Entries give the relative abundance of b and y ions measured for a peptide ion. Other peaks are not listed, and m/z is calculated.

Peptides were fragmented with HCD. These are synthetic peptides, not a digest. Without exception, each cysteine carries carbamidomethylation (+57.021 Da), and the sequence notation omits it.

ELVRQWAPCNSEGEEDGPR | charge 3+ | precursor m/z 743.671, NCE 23
  243.134;2.0% <b2>
  329.193;5.0% <y3>
  406.724;3.0% <b6 2+>
  442.243;14.0% <b7 2+>
  444.220;1.0% <y4>
  545.226;1.0% <y10 2+>
  570.785;1.0% <b9 2+>
  573.263;3.0% <y5>
  627.806;3.0% <b10 2+>
  671.322;4.0% <b11 2+>
  673.768;100.0% <y12 2+>
  702.305;3.0% <y6>
  709.286;15.0% <y13 2+>
  735.843;4.0% <b12 2+>
  759.327;17.0% <y7>
  812.441;10.0% <b6>
  883.478;64.0% <b7>
  888.369;7.0% <y8>
  944.406;3.0% <y16 2+>
  975.401;8.0% <y9>
  993.940;4.0% <y17 2+>
  1089.444;7.0% <y10>
  1140.562;2.0% <b9>
  1346.528;12.0% <y12>

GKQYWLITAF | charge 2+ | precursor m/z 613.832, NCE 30
  166.086;100.0% <y1>
  186.124;13.0% <b2>
  237.123;61.0% <y2>
  314.182;7.0% <b3>
  332.166;1.0% <b5 2+>
  338.171;23.0% <y3>
  388.708;6.0% <b6 2+>
  445.250;2.0% <b7 2+>
  451.255;7.0% <y4>
  477.246;14.0% <b4>
  495.774;7.0% <b8 2+>
  531.293;3.0% <b9 2+>
  564.339;3.0% <y5>
  663.325;18.0% <b5>
  750.419;1.0% <y6>
  776.409;39.0% <b6>
  889.493;33.0% <b7>
  990.541;17.0% <b8>
  1061.578;11.0% <b9>

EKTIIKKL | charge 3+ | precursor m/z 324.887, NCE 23
  132.102;5.0% <y1>
  194.650;1.0% <y3 2+>
  251.192;10.0% <y4 2+>
  258.145;3.0% <b2>
  260.197;23.0% <y2>
  307.734;6.0% <y5 2+>
  358.257;14.0% <y6 2+>
  359.193;3.0% <b3>
  388.292;46.0% <y3>
  421.279;100.0% <b7 2+>
  472.277;5.0% <b4>
  501.376;24.0% <y4>
  614.460;2.0% <y5>
  713.456;2.0% <b6>

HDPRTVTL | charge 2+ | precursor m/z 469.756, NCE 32
  132.102;3.0% <y1>
  233.150;5.0% <y2>
  253.093;49.0% <b2>
  304.151;2.0% <b5 2+>
  353.685;3.0% <b6 2+>
  404.209;3.0% <b7 2+>
  686.420;100.0% <y6>
  706.363;2.0% <b6>
  801.446;5.0% <y7>

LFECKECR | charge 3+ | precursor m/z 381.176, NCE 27
  175.119;7.0% <y1>
  261.160;5.0% <b2>
  296.647;4.0% <y4 2+>
  335.150;24.0% <y2>
  376.663;52.0% <y5 2+>
  441.184;24.0% <y6 2+>
  464.192;29.0% <y3>
  514.718;100.0% <y7 2+>
  592.287;25.0% <y4>
  752.318;35.0% <y5>
  881.360;7.0% <y6>

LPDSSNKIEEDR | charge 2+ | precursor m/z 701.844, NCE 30
  175.119;25.6% <y1>
  211.144;2.3% <b2>
  290.146;2.3% <y2>
  326.171;7.0% <b3>
  419.188;2.3% <y3>
  539.262;16.3% <y9 2+>
  548.231;9.3% <y4>
  596.776;18.6% <y10 2+>
  645.302;100.0% <y11 2+>
  661.315;18.6% <y5>
  742.373;4.7% <b7>
  855.457;2.3% <b8>
  903.453;7.0% <y7>
  990.485;7.0% <y8>
  1077.517;9.3% <y9>
  1192.544;14.0% <y10>
  1228.569;9.3% <b11>
  1289.597;2.3% <y11>

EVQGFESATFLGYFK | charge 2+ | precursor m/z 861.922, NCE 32
  147.113;23.0% <y1>
  229.118;20.0% <b2>
  294.181;58.0% <y2>
  357.177;20.0% <b3>
  414.198;14.0% <b4>
  457.245;27.0% <y3>
  514.266;100.0% <y4>
  561.267;6.0% <b5>
  627.350;53.0% <y5>
  690.309;3.0% <b6>
  747.867;3.0% <y13 2+>
  774.419;40.0% <y6>
  875.466;52.0% <y7>
  946.503;41.0% <y8>
  1033.535;84.0% <y9>
  1162.578;75.0% <y10>
  1309.646;27.0% <y11>
  1366.668;75.0% <y12>
  1494.726;9.0% <y13>

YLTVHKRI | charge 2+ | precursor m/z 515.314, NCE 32
  277.155;23.0% <b2>
  277.182;11.0% <y4 2+>
  288.203;6.0% <y2>
  326.716;5.0% <y5 2+>
  377.240;34.0% <y6 2+>
  378.202;8.0% <b3>
  416.298;12.0% <y3>
  433.782;28.0% <y7 2+>
  449.767;5.0% <b7 2+>
  553.357;43.0% <y4>
  652.425;31.0% <y5>
  753.473;100.0% <y6>
  866.557;9.0% <y7>

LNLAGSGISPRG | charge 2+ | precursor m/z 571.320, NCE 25
  228.134;67.0% <b2>
  329.193;8.0% <y3>
  341.218;36.0% <b3>
  401.214;1.0% <y9 2+>
  412.255;15.0% <b4>
  416.225;24.0% <y4>
  457.756;16.0% <y10 2+>
  469.277;3.0% <b5>
  514.778;5.0% <y11 2+>
  529.309;7.0% <y5>
  556.309;3.0% <b6>
  586.331;22.0% <y6>
  613.330;3.0% <b7>
  673.363;19.0% <y7>
  726.414;3.0% <b8>
  730.384;100.0% <y8>
  801.421;77.0% <y9>
  813.446;2.0% <b9>
  914.505;39.0% <y10>
  1028.548;6.0% <y11>

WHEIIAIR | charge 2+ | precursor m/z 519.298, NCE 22
  175.119;5.0% <y1>
  324.146;74.0% <b2>
  359.240;5.0% <y3>
  426.259;74.0% <y7 2+>
  453.188;15.0% <b3>
  472.324;9.0% <y4>
  566.272;8.0% <b4>
  585.408;21.0% <y5>
  679.356;2.0% <b5>
  714.451;100.0% <y6>
  750.393;1.0% <b6>
  851.510;6.0% <y7>
  863.477;3.0% <b7>

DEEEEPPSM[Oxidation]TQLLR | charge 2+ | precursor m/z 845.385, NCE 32
  175.119;5.0% <y1>
  245.077;24.0% <b2>
  288.203;3.0% <y2>
  374.119;17.0% <b3>
  401.287;4.0% <y3>
  481.260;12.0% <y8 2+>
  503.162;11.0% <b4>
  529.346;2.0% <y4>
  529.787;100.0% <y9 2+>
  630.393;5.0% <y5>
  632.205;3.0% <b5>
  777.429;2.0% <y6>
  864.461;4.0% <y7>
  961.514;14.0% <y8>
  1058.566;63.0% <y9>
  1187.609;7.0% <y10>
  1316.651;2.0% <y11>

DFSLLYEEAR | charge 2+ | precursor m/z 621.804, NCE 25
  175.119;4.0% <y1>
  246.156;5.0% <y2>
  263.103;28.0% <b2>
  350.135;26.0% <b3>
  375.199;7.0% <y3>
  390.698;3.0% <y6 2+>
  447.240;2.0% <y7 2+>
  463.219;16.0% <b4>
  490.756;3.0% <y8 2+>
  504.241;26.0% <y4>
  576.303;12.0% <b5>
  667.305;100.0% <y5>
  739.366;2.0% <b6>
  780.389;75.0% <y6>
  893.473;21.0% <y7>
  980.505;43.0% <y8>